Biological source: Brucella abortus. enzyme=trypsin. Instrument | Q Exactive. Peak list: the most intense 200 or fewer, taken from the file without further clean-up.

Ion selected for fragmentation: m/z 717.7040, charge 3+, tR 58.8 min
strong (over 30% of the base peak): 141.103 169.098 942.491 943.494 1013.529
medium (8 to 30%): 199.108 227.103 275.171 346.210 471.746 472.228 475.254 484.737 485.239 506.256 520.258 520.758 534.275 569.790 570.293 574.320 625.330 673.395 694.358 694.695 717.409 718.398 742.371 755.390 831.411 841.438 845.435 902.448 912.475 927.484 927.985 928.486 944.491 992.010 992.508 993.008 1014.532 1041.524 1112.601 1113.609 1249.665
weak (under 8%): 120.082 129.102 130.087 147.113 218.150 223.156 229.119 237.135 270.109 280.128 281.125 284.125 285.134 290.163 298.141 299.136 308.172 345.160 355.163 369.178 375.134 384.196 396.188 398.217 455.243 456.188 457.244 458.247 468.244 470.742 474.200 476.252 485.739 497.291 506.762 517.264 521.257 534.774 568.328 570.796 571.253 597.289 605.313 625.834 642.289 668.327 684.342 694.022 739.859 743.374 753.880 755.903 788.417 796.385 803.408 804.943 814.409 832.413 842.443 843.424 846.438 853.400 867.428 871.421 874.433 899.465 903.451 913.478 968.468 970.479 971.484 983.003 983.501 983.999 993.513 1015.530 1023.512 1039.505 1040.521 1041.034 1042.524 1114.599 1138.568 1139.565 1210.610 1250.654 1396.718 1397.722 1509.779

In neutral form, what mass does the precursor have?
(m/z − 1.00728) × 3 = 2150.090 Da.

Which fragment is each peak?
147.113 is y1; 218.150 is y2; 275.171 is y3; 346.210 is y4; 475.254 is y5; 574.320 is y6; 673.395 is y7; 788.417 is y8; 845.435 is y9; 942.491 is y10; 471.746 is y10^2; 1013.529 is y11; 1112.601 is y12; 1249.665 is y13; 625.330 is y13^2; 1396.718 is y14; 804.943 is y16^2; 927.484 is y19^2; 992.010 is y20^2; 1040.521 is y21^2; 694.022 is y21^3; 169.098 is b2; 298.141 is b3; 355.163 is b4; 642.289 is b7; 755.390 is b8; 902.448 is b9; 1039.505 is b10; 520.258 is b10^2; 1138.568 is b11; 569.790 is b11^2; 605.313 is b12^2; 739.859 is b15^2; 129.102 is y1-18; 130.087 is y1-17; 457.244 is y5-18; 983.003 is y20-18^2; 280.128 is b3-18; 141.103 is a2; 199.108 is int(PE-28); 227.103 is int(PE); 229.119 is int(VE); 237.135 is int(HV); 270.109 is int(PGD); 284.125 is int(PEG); 285.134 is int(FH); 308.172 is int(HVA); 345.160 is int(GGMV); 369.178 is int(PGDV); 375.134 is int(EGGM); 398.217 is int(LFH); 455.243 is int(FHVA); 468.244 is int(PGDVV); 497.291 is int(VLFH); 571.253 is int(PEGGMV); 597.289 is int(PGDVVE); 120.082 is Imm-F; 520.758 is b10^2 M+1; 521.257 is b10^2 M+2; 570.293 is b11^2 M+1; 570.796 is b11^2 M+2; 625.834 is y13^2 M+1; 694.358 is y21^3 M+1; 694.695 is y21^3 M+2; 846.438 is y9 M+1; 903.451 is b9 M+1; 927.985 is y19^2 M+1; 928.486 is y19^2 M+2; 943.494 is y10 M+1; 944.491 is y10 M+2; 983.501 is y20-18^2 M+1; 983.999 is y20-18^2 M+2; 992.508 is y20^2 M+1; 993.008 is y20^2 M+2; 993.513 is y20^2 M+3; 1014.532 is y11 M+1; 1015.530 is y11 M+2; 1113.609 is y12 M+1; 1139.565 is b11 M+1; 1397.722 is y14 M+1

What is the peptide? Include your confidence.
APEGGMVLFHVAPGDVVEAGAK, probability 99%